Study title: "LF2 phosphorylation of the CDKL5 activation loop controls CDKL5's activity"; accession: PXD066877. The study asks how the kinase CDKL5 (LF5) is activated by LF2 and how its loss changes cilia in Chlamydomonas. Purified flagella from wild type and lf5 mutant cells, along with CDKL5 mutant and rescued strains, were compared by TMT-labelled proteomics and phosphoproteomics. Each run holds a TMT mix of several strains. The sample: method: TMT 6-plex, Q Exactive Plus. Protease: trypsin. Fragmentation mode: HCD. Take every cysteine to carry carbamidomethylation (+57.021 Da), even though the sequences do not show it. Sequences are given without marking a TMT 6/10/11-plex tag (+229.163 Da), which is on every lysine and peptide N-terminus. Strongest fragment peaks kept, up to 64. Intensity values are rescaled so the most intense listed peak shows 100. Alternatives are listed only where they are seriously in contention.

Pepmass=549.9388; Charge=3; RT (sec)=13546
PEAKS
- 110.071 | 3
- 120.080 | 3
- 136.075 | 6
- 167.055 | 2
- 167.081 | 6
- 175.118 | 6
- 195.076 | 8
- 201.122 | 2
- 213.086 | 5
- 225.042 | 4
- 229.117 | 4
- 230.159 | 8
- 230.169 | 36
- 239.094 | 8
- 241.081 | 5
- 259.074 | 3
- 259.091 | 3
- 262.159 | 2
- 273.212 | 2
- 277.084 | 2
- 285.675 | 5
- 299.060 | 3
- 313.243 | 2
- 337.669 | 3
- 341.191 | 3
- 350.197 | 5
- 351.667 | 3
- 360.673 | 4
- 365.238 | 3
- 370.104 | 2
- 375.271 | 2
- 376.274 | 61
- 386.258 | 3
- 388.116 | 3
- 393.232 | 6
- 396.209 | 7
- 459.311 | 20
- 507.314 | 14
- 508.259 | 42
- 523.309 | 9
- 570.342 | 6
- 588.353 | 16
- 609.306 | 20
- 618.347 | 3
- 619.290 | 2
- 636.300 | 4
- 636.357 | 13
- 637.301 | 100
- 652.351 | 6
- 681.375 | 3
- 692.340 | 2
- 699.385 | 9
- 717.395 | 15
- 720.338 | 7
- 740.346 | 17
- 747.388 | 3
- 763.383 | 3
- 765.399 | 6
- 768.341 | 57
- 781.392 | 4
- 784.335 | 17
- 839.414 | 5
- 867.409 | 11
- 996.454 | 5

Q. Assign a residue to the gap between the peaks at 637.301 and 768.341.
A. The match is methionine (M): gap 131.040, residue mass 131.040.

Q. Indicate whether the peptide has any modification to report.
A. Yes, oxidation on M8.

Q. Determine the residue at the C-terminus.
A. K, that is, lysine.

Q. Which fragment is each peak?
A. y1 (376.274); y2 (523.309); y2^2+ (262.159); y3 (652.351); y4 (781.392); b1 (393.232); b2 (508.259); b3 (637.301); b4 (768.341); b5 (867.409); b6 (996.454); y2-64 (459.311); y2-64^2+ (230.159); y3-64 (588.353); y4-64 (717.395); y4-18 (763.383); b3-18 (619.290); a1 (365.238); a3 (609.306); a4 (740.346); a5 (839.414); int VE-28 (201.122); int VE (229.117); int EE-18 (241.081); int EM[Oxidation]-18 (259.074); int EE (259.091); int EM[Oxidation] (277.084); immonium Y (136.075); tag ion (230.169)

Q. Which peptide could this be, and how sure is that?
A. YDEMVEEM[Oxidation]K (95%)

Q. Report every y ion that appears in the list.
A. y1, y2, y3 and y4.

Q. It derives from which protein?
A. 14-3-3-like protein (P52908), residues 21 to 29.

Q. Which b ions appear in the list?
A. b1, b2, b3, b4, b5 and b6.